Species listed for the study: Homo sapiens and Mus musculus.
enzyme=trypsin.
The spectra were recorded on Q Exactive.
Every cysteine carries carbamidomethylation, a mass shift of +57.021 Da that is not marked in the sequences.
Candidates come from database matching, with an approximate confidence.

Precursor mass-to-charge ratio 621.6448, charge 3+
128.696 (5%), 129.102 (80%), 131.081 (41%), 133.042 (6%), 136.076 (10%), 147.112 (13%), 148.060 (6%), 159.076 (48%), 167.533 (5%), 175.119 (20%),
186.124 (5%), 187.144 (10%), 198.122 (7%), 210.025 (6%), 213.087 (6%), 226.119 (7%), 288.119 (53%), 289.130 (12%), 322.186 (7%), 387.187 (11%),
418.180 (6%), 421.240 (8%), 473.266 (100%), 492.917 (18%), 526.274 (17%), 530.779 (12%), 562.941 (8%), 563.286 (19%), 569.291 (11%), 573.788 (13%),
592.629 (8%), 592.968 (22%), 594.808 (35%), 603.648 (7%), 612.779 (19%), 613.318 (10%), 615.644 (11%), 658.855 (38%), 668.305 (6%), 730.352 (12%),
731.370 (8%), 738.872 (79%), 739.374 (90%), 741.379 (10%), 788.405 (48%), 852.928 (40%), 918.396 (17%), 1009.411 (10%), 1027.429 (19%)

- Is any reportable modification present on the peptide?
  No, nothing to report.

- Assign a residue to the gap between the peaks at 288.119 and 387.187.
  Delta = 99.068; match: valine (V) (residue mass 99.068).

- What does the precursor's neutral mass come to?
  The value is 1861.913 Da, the product of (m/z − 1.00728) and 3.

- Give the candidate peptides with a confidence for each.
  * SAEVCKQDSPFSRVPR (confident, 99%)

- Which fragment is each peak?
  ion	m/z
a2	131.081
C(cam) immonium	133.042
b2	159.076
y1	175.119
y3(2+)	186.124
b3	288.119
CK internal	289.130
b4	387.187
y7-NH3(2+)	421.240
y8(2+)	473.266
y9(2+)	530.779
y15(3+)	592.629
y10(2+)	594.808
prec-H2O(3+)	615.644
y11(2+)	658.855
y12-NH3(2+)	730.352
y12(2+)	738.872
y12(2+) 13C	739.374
y13(2+)	788.405
y14(2+)	852.928
b8	918.396